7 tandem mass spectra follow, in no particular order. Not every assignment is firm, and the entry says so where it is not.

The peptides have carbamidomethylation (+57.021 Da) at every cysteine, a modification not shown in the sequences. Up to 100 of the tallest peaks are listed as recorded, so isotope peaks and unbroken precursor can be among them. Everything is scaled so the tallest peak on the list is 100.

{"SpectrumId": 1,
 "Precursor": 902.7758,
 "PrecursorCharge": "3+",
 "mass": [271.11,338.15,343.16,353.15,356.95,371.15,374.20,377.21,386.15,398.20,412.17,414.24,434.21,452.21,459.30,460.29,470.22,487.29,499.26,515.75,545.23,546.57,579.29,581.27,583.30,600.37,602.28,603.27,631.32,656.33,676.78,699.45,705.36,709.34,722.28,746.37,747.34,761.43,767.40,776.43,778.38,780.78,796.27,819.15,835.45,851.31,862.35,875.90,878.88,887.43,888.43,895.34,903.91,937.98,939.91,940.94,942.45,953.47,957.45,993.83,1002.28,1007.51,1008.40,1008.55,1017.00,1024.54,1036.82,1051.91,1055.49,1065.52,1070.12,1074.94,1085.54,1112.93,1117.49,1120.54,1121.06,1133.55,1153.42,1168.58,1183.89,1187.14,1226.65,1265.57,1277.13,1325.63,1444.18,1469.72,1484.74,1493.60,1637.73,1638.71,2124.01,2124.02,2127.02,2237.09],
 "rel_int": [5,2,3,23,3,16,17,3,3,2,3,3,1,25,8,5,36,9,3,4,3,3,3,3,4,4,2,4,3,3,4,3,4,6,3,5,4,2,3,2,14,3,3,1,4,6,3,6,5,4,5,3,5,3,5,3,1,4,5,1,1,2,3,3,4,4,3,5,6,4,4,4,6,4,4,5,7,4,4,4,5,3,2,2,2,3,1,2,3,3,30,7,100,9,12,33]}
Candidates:
* [Delta:H(2)C(2)]-AGDTVIPLYIPQCGECKFCLNPK, probability 40%
Fragment assignments:
| m/z | ion |
|---|---|
| 631.32 | y5 |
| 778.38 | y6 |
| 1637.73 | y13 |
| 875.90 | y14++ |
| 957.45 | y15++ |
| 2124.01 | y17 |
| 2237.09 | y18 |
| 1168.58 | y19++ |
| 371.15 | b4 |
| 470.22 | b5 |
| 583.30 | b6 |
| 353.15 | b4-H2O |
| 452.21 | b5-H2O |
| 343.16 | a4 |
| 386.15 | PQC internal |
| 487.29 | IPLY internal |

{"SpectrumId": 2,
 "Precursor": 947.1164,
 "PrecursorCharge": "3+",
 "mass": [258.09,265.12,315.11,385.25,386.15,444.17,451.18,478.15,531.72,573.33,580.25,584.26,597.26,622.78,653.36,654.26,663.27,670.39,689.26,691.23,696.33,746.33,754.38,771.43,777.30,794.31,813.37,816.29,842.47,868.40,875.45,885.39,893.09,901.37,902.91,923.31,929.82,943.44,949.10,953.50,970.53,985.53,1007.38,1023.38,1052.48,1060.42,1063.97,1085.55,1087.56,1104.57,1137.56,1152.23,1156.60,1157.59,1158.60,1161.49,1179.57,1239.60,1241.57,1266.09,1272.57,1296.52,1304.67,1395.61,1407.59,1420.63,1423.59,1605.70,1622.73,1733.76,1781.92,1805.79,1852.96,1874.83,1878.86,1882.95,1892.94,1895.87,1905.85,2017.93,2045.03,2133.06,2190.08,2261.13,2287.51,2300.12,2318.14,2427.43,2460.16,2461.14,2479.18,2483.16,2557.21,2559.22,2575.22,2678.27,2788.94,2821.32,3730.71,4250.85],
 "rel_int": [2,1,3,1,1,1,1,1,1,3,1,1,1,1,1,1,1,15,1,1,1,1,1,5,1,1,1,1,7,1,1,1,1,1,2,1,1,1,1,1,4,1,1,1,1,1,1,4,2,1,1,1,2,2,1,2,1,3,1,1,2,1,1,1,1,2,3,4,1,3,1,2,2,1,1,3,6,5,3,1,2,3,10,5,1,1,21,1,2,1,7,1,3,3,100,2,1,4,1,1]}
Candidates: unknown

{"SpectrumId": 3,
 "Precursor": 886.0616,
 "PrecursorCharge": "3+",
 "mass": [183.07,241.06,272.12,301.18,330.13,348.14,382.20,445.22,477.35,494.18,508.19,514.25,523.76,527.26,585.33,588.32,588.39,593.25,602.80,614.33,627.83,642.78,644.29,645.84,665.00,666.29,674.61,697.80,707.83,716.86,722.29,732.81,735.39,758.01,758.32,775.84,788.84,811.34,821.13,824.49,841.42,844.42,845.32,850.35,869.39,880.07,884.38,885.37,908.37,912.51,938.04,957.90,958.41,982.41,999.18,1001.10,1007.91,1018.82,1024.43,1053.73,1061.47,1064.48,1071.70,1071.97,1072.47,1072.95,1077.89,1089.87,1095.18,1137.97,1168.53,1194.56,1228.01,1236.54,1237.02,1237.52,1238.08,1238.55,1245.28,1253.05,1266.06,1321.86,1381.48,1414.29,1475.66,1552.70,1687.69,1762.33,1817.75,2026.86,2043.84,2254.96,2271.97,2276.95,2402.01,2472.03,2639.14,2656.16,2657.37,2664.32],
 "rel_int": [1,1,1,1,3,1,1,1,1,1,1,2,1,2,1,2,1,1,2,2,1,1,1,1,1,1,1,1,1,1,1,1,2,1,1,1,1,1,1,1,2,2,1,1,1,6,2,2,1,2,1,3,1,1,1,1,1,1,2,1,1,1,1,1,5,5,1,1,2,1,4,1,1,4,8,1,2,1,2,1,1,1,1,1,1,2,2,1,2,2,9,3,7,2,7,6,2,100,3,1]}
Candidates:
* ALAEEVEVQDGPNDDGEMFMRPGK, carrying a sodium ion in place of a proton (+21.982 Da) at an undetermined site, probability 40%
Fragment assignments:
| m/z | ion |
|---|---|
| 588.32 | y5 |
| 735.39 | y6 |
| 775.84 | y14++ |
| 1687.69 | y15 |
| 908.37 | y16++ |
| 957.90 | y17++ |
| 2043.84 | y18 |
| 1071.97 | y19++ |
| 2271.97 | y20 |
| 2472.03 | y22 |
| 1236.54 | y22++ |
| 514.25 | b5 |
| 841.42 | b8 |
| 1475.66 | y13-H2O |
| 2026.86 | y18-NH3 |
| 2254.96 | y20-NH3 |
| 1228.01 | y22-NH3++ |
| 880.07 | prec-H2O+++ |
| 2656.16 | prec |
| 330.13 | AEE internal |

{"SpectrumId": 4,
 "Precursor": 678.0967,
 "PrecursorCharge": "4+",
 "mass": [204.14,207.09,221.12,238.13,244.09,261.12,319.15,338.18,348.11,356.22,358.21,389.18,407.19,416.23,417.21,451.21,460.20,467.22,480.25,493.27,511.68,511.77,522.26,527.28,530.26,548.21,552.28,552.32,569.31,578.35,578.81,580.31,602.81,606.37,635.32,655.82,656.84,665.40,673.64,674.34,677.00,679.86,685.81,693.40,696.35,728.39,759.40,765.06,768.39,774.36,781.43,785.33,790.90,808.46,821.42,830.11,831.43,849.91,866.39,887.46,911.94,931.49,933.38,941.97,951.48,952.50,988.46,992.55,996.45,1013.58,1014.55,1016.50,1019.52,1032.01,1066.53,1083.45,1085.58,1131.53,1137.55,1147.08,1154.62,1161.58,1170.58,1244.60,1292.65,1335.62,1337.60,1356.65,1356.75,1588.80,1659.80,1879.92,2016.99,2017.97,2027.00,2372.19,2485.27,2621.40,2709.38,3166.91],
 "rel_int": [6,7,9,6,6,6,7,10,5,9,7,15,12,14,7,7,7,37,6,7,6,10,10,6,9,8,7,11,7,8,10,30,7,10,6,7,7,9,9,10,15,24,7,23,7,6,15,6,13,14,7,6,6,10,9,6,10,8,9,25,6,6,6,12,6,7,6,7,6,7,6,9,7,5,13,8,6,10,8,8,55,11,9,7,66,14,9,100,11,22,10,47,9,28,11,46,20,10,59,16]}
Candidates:
* SHIEIIHGYATFADGPRPTVEVN[Deamidated]GK, probability 90%
Fragment assignments:
| m/z | ion |
|---|---|
| 1154.62 | y11 |
| 635.32 | y12++ |
| 1588.80 | y15 |
| 1659.80 | y16 |
| 911.94 | y17++ |
| 1879.92 | y18 |
| 2016.99 | y19 |
| 2372.19 | y22 |
| 2485.27 | y23 |
| 338.18 | b3 |
| 467.22 | b4 |
| 580.31 | b5 |
| 693.40 | b6 |
| 887.46 | b8 |
| 530.26 | y5-NH3 |
| 569.31 | y11-NH3++ |
| 821.42 | y16-H2O++ |
| 207.09 | b2-H2O |
| 552.28 | b10-H2O++ |
| 602.81 | b11-H2O++ |
| 1137.55 | b21-H2O++ |
| 1244.60 | b23-H2O++ |
| 552.32 | a5 |
| 665.40 | a6 |
| 2709.38 | prec |
| 244.09 | ADG internal |

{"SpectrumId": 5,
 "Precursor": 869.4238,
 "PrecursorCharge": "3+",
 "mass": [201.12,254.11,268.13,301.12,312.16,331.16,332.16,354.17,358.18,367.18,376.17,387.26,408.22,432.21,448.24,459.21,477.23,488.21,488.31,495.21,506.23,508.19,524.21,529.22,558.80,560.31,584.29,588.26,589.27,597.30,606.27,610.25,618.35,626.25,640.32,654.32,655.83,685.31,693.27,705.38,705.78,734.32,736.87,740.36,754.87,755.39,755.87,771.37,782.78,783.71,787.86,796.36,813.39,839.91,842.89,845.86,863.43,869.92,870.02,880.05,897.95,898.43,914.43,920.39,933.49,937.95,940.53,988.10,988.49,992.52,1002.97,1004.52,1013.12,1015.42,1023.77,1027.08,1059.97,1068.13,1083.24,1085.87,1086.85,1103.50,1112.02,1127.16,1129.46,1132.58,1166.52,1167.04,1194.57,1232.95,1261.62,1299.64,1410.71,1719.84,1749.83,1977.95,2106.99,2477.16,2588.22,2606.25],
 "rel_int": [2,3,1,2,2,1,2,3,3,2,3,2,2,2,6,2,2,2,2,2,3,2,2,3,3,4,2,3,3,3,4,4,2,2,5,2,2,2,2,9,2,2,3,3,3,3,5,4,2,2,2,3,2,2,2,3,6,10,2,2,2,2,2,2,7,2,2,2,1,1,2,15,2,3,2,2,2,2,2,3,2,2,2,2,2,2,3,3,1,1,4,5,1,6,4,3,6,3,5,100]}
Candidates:
* KEELEEVAHELAETEHEN[Deamidated]TVLR, probability 50%
Fragment assignments:
| m/z | ion |
|---|---|
| 387.26 | y3 |
| 488.31 | y4 |
| 1299.64 | y11 |
| 771.37 | y13++ |
| 839.91 | y14++ |
| 1749.83 | y15 |
| 1977.95 | y17 |
| 2106.99 | y18 |
| 783.71 | y20+++ |
| 1194.57 | b10 |
| 654.32 | b11++ |
| 937.95 | b16++ |
| 1059.97 | b18++ |
| 606.27 | y10-NH3++ |
| 589.27 | b10-NH3++ |
| 796.36 | b14-NH3++ |
| 863.43 | prec-H2O+++ |
| 2606.25 | prec |

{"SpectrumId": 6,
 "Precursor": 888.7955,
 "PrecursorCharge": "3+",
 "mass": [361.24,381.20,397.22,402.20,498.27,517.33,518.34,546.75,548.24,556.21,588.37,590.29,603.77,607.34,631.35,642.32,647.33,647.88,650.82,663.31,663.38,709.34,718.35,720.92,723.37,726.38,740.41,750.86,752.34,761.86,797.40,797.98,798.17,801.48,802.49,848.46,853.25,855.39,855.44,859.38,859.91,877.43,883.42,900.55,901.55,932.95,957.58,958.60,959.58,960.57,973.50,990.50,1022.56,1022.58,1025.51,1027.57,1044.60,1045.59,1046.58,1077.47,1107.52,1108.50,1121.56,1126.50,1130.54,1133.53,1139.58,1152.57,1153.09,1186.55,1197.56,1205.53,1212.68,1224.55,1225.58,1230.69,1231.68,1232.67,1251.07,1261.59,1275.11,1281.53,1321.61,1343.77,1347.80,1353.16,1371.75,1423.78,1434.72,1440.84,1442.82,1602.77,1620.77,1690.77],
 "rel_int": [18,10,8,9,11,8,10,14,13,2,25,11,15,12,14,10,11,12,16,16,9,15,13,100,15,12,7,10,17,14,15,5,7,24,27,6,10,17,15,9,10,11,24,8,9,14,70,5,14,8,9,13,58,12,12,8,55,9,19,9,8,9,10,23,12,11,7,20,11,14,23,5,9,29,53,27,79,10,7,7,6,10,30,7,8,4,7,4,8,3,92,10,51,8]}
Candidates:
* GWVLGEHGDSSVPIWSGVNVAGVTLK, probability 90%
Fragment assignments:
| m/z | ion |
|---|---|
| 361.24 | y3 |
| 517.33 | y5 |
| 588.37 | y6 |
| 801.48 | y8 |
| 900.55 | y9 |
| 957.58 | y10 |
| 1044.60 | y11 |
| 1230.69 | y12 |
| 1343.77 | y13 |
| 1440.84 | y14 |
| 720.92 | y14++ |
| 642.32 | b6 |
| 1224.55 | b12 |
| 1321.61 | b13 |
| 1434.72 | b14 |
| 1620.77 | b15 |
| 1152.57 | b23++ |
| 1027.57 | y11-NH3 |
| 1212.68 | y12-H2O |
| 607.34 | y12-NH3++ |
| 663.38 | y13-H2O++ |
| 1423.78 | y14-NH3 |
| 848.46 | y17-H2O++ |
| 1153.09 | y23-NH3++ |
| 381.20 | b7-H2O++ |
| 603.77 | b12-H2O++ |
| 1602.77 | b15-H2O |
| 397.22 | PIW internal |

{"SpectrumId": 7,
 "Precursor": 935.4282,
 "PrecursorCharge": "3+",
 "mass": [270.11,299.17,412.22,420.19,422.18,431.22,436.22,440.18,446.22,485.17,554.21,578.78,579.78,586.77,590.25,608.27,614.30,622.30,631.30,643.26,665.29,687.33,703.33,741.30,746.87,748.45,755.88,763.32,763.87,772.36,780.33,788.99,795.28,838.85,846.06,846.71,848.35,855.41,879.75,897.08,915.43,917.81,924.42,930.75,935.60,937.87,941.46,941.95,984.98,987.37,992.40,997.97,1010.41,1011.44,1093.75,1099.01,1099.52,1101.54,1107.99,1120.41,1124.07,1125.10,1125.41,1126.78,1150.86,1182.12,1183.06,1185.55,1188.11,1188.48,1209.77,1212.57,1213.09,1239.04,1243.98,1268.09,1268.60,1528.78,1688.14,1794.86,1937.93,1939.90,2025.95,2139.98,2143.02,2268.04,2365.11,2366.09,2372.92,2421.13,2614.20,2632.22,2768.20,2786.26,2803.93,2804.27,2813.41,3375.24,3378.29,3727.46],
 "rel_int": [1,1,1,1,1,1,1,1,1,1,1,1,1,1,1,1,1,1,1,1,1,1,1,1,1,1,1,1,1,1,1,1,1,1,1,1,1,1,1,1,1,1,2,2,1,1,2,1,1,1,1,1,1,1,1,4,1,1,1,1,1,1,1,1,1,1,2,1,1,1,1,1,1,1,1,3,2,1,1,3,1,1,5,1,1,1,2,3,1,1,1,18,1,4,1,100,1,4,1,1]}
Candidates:
* DGPP[Oxidation]GPAGNSGSP[Oxidation]GNP[Oxidation]GIAGPKGDAGQP[Oxidation]GEK, probability 30%
Fragment assignments:
| m/z | ion |
|---|---|
| 446.22 | y4 |
| 631.30 | y6 |
| 578.78 | y12++ |
| 614.30 | y13++ |
| 755.88 | y16++ |
| 1794.86 | y19 |
| 941.46 | y20++ |
| 2025.95 | y22 |
| 2139.98 | y23 |
| 1099.01 | y24++ |
| 2268.04 | y25 |
| 2365.11 | y26 |
| 1183.06 | y26++ |
| 1268.09 | y28++ |
| 2632.22 | y29 |
| 270.11 | b3 |
| 440.18 | b5 |
| 608.27 | b7 |
| 665.29 | b8 |
| 1010.41 | b12 |
| 746.87 | y16-H2O++ |
| 2614.20 | y29-H2O |
| 590.25 | b7-H2O |
| 848.35 | b10-H2O |
| 992.40 | b12-H2O |
| 2804.27 | prec |
| 1099.52 | y24++ isotope |

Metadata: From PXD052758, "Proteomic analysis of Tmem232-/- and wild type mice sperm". Biological source: Mus musculus. The protease used was trypsin. Measured on timsTOF Pro. Peaks come from MaxQuant's processed lists, in which most multiply charged fragments are given as 1+.